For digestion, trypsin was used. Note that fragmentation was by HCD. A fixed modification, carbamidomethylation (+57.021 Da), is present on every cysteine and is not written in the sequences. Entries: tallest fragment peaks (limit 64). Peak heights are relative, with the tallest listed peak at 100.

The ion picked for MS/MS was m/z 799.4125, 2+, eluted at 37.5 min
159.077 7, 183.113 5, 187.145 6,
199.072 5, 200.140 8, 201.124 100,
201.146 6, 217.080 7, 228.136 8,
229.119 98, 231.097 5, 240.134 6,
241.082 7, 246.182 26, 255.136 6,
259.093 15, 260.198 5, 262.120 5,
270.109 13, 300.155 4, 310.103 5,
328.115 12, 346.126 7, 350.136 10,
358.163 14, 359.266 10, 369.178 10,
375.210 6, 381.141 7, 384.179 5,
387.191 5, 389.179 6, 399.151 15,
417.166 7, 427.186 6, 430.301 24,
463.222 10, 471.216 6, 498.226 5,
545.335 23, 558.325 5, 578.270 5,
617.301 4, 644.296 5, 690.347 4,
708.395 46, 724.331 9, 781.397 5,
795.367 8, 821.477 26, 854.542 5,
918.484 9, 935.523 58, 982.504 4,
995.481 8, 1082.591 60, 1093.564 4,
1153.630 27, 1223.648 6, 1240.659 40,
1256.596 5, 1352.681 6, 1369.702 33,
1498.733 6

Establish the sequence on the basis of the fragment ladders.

With m/z 799.4125 and charge 2+, the precursor has a neutral mass of 1596.810 Da.

y ions: C-terminus first, starting mass water plus a proton (19.018):
y2 246.182: +227.164 = a gap, perhaps K + V
y3 359.266: +113.084 = L/I
y4 430.301: +71.035 = A
y5 545.335: +115.034 = D
y6 708.395: +163.060 = Y
y7 821.477: +113.082 = L/I
y8 935.523: +114.046 = N
y9 1082.591: +147.068 = F
y10 1153.630: +71.039 = A
y11 1240.659: +87.029 = S
y12 1369.702: +129.043 = E
y13 1498.733: +129.031 = E
Step from the last y ion to MH+: 99.08 = V

b series (read from the N-terminus; start 1.007, a proton):
b2 229.119: +228.112 = a gap, perhaps D + L/I, or E + V, or M + P
b3 358.163: +129.044 = E

Result: VEESAFNLYDAL[gap 227.164], incomplete where a mass is shown. L = Leu or Ile.

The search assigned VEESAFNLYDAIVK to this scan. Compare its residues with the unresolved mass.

227.164 Da is VK, whose residues add up to 227.163.
Peptide mass: 1596.804 Da (calculated).

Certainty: 99%
Fragment annotation: 201.124 = a2; 229.119 = b2; 1082.591 = y9; 935.523 = y8; 708.395 = y6; 1240.659 = y11; 1369.702 = y12; 1153.630 = y10; 246.182 = y2; 821.477 = y7; 430.301 = y4; 545.335 = y5; 259.093 = internal-EE; 358.163 = b3; 328.115 = internal-EES-H2O; 350.136 = internal-YDA; 463.222 = internal-LYDA; 359.266 = y3; 228.136 = internal-NL; 200.140 = internal-NL-CO; 159.077 = internal-SA; 241.082 = internal-EE-H2O; 346.126 = internal-EES; 217.080 = internal-ES; 1352.681 = y12-NH3; 1498.733 = y13; 427.186 = b4-H2O; 262.120 = internal-FN; 199.072 = internal-ES-H2O; 231.097 = internal-EE-CO; 300.155 = internal-DAI